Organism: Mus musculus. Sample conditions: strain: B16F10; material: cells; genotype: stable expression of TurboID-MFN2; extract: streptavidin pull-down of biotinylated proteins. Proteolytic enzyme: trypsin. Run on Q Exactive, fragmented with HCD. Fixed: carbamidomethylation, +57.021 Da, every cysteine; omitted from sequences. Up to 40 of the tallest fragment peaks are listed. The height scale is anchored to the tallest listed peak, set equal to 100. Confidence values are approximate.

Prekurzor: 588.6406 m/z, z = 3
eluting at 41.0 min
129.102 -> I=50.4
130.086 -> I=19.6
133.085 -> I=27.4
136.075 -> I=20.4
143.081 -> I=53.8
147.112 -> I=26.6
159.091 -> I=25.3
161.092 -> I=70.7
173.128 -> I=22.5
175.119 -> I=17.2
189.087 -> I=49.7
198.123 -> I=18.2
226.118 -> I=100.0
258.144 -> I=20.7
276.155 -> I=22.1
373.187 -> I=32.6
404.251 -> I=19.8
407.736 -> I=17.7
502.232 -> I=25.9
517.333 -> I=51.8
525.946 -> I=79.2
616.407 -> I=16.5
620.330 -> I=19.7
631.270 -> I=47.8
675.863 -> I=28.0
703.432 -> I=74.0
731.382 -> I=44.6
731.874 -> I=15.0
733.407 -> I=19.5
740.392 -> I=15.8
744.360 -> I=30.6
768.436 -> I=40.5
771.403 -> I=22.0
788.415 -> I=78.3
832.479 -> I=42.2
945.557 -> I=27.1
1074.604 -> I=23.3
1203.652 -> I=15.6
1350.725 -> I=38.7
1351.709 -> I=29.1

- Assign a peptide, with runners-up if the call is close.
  {"STPQFEELESVLKEK": "99%"}

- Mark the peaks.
  y(1)-H2O (129.102), y(1)-NH3 (130.086), y(1) (147.112), a(2) (161.092), b(2) (189.087), internal PQ-CO (198.123), internal PQ (226.118), a(3) (258.144), y(2) (276.155), internal PQF (373.187), y(3) (404.251), y(7)-H2O²⁺ (407.736), internal PQFE (502.232), y(4) (517.333), y(13)³⁺ (525.946), y(5) (616.407), internal PQFEE (631.270), y(11)²⁺ (675.863), y(6) (703.432), y(12)-NH3²⁺ (731.382), internal PQFEEL (744.360), y(13)²⁺ (788.415), y(7) (832.479), y(8) (945.557), y(9) (1074.604), y(10) (1203.652), y(11) (1350.725)